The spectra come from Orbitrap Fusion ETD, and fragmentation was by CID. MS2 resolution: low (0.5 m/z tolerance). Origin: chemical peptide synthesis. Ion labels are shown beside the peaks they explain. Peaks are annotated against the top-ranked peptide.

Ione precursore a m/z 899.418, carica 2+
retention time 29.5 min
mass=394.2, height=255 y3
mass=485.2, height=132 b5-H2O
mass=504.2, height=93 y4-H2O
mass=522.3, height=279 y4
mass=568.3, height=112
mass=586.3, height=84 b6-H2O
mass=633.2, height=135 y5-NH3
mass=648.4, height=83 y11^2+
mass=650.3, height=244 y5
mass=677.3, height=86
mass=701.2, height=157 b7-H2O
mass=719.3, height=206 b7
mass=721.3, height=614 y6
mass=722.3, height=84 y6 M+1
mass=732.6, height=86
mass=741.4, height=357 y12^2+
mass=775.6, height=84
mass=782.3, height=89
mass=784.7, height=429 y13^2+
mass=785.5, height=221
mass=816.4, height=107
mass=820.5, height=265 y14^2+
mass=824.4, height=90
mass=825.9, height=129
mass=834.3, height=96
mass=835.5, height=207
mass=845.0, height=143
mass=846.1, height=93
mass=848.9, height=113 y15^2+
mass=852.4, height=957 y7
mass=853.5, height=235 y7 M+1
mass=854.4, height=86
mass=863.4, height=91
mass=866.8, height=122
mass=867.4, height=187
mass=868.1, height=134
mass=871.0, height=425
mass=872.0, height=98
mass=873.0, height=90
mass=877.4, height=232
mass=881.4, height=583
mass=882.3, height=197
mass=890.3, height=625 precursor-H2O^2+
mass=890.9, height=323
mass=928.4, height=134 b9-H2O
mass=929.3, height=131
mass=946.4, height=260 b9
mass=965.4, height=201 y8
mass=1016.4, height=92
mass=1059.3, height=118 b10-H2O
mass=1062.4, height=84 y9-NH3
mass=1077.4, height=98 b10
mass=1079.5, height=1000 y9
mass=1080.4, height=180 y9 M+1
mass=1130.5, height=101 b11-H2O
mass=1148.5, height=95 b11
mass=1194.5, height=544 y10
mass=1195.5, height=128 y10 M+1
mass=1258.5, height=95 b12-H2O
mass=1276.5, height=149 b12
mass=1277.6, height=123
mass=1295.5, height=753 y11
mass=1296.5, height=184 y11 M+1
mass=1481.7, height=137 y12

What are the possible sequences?
  TGASWTDNIMAQKC[Carbamidomethyl]SK [99%]

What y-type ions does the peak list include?
y3, y4, y5, y6, y7, y8, y9, y10, y11, y12, y13, y14 and y15.